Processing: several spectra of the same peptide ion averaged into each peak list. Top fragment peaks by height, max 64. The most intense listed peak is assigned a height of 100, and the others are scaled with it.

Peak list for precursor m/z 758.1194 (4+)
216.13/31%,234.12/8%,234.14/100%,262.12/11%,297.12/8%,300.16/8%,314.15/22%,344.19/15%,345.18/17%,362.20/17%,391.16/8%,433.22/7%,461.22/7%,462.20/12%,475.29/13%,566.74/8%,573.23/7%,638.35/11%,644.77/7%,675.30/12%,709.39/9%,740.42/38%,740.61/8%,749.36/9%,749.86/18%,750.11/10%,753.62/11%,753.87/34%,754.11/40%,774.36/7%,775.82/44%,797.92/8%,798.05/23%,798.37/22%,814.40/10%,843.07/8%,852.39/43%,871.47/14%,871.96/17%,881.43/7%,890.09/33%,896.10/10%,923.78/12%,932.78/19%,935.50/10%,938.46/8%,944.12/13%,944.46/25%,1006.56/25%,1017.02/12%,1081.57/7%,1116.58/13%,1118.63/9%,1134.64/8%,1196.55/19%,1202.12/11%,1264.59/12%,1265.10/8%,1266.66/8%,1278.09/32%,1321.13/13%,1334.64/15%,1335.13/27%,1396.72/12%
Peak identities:
- y2, 234.14
- y3, 362.20
- y4, 475.29
- y5, 638.35
- y6, 709.39
- y9, 1006.56
- y13²⁺, 740.42
- y14²⁺, 797.92
- y15²⁺, 871.47
- y16²⁺, 935.50
- y17²⁺, 1017.02
- y19²⁺, 1116.58
- y24³⁺, 944.12
- b3, 314.15
- b4, 461.22
- b21²⁺, 1196.55
- b22²⁺, 1278.09
- b23²⁺, 1334.64
- y2-H2O, 216.13
- y3-H2O, 344.19
- y3-NH3, 345.18
- b3-NH3, 297.12
- a4, 433.22
- p-H2O⁴⁺, 753.62
- p-NH3⁴⁺, 753.87
- internal-NF-CO, 234.12
- internal-NF, 262.12
- internal-QFD, 391.16
- p-NH3⁴⁺ M+1, 754.11
- y15²⁺ M+1, 871.96
- y24³⁺ M+1, 944.46
- b23²⁺ M+1, 1335.13
Call: AQNFEAVAQYQFDFGLRPSLAYLQSK and a potassium ion in place of a proton (+37.956 Da), position not fixed by the fragments
Certainty: confident, 99%
Taxon: Escherichia coli

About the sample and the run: Derived from Escherichia coli. MS2 fragmentation method: HCD.